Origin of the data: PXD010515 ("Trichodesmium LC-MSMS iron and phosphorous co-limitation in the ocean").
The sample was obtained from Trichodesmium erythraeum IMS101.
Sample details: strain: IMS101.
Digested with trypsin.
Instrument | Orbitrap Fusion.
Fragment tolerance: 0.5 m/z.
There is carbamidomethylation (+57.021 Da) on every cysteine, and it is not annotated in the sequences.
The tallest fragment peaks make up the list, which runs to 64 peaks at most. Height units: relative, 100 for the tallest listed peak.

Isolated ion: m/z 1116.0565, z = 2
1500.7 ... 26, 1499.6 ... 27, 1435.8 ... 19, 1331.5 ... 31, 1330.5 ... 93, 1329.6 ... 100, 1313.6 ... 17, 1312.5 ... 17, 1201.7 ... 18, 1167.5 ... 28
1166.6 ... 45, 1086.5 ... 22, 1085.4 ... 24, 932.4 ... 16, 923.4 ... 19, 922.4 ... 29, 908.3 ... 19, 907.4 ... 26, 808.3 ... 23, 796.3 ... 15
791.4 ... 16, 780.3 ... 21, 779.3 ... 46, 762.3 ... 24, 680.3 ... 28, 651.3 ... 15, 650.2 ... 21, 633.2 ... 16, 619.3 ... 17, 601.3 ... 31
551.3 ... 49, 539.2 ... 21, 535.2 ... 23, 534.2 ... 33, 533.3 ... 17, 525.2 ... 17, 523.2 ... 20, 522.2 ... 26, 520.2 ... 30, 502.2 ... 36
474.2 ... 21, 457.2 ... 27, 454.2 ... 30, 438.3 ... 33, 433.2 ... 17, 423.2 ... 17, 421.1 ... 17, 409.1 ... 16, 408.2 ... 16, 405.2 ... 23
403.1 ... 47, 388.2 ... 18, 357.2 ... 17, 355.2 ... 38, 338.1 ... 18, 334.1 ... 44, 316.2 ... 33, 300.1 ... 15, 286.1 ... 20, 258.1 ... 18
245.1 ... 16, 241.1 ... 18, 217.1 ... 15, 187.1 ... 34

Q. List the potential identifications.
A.
1. GEFSVVIGLPFYNQEQFEK - almost certain, 99%

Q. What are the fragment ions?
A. 187.1 -> b2 | 258.1 -> y2-H2O | 316.2 -> b3-H2O | 334.1 -> b3 | 403.1 -> b4-H2O | 405.2 -> y3-H2O | 421.1 -> b4 | 423.2 -> y3 | 502.2 -> b5-H2O | 520.2 -> b5 | 533.3 -> y4-H2O | 534.2 -> y4-NH3 | 551.3 -> y4 | 601.3 -> b6-H2O | 619.3 -> b6 | 680.3 -> y5 | 791.4 -> y6-NH3 | 808.3 -> y6 | 922.4 -> y7 | 923.4 -> y7 iso1 | 1085.4 -> y8 | 1312.5 -> y10-NH3 | 1313.6 -> y10-NH3 iso1 | 1329.6 -> y10 | 1330.5 -> y10 iso1 | 1499.6 -> y12 | 1500.7 -> y12 iso1

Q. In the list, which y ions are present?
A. y3, y4, y5, y6, y7, y8, y10 and y12.